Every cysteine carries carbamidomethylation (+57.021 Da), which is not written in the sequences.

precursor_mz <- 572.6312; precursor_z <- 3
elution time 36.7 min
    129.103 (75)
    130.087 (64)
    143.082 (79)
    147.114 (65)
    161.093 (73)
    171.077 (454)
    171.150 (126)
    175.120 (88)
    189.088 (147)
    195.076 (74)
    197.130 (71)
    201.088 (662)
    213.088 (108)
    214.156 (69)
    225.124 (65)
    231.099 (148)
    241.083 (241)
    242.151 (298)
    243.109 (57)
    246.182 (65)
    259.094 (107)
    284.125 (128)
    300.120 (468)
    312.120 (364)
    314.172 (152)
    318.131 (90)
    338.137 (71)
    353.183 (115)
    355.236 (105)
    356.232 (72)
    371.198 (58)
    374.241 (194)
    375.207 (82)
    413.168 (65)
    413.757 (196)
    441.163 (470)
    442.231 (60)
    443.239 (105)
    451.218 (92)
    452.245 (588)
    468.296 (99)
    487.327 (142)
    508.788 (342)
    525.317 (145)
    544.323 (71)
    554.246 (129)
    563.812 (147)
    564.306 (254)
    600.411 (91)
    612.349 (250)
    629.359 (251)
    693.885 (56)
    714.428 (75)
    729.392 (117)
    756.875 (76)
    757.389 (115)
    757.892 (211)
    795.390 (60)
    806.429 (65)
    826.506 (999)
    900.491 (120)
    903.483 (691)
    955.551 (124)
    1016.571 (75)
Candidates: {"EEAELQLPGHSGPPVR": "confident"}
PTMs: none | Molecular formula: C74H118N22O25 | Calculated mass: 1714.8638 Da | Error: +4.6 ppm | Explained intensity: 55% | Protein: FK506-binding protein-like (FKBPL, Q9UIM3) | Protein positions: 171-186 | Organism: Homo sapiens | Observed mass: 1714.872 Da | Residues the ladder does not order: L5-Q6, P13-V15
Fragment assignments: 175.120 = y1, 468.296 = y4, 525.317 = y5, 612.349 = y6, 375.207 = y7^2, 806.429 = y8, 903.483 = y9, 452.245 = y9^2, 1016.571 = y10, 508.788 = y10^2, 629.359 = y12^2, 693.885 = y13^2, 259.094 = b2, 443.239 = y9-18^2, 563.812 = y11-18^2, 564.306 = y11-17^2, 241.083 = b2-18, 312.120 = b3-18, 441.163 = b4-18, 554.246 = b5-18, 795.390 = b7-18, 231.099 = a2, 197.130 = PV internal, 201.088 = EA internal, 214.156 = LQ-28 internal, 242.151 = LQ internal, 314.172 = AEL internal, 355.236 = LQL internal, 442.231 = AELQ internal

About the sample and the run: This sample is of Homo sapiens origin. Fragmentation used: HCD.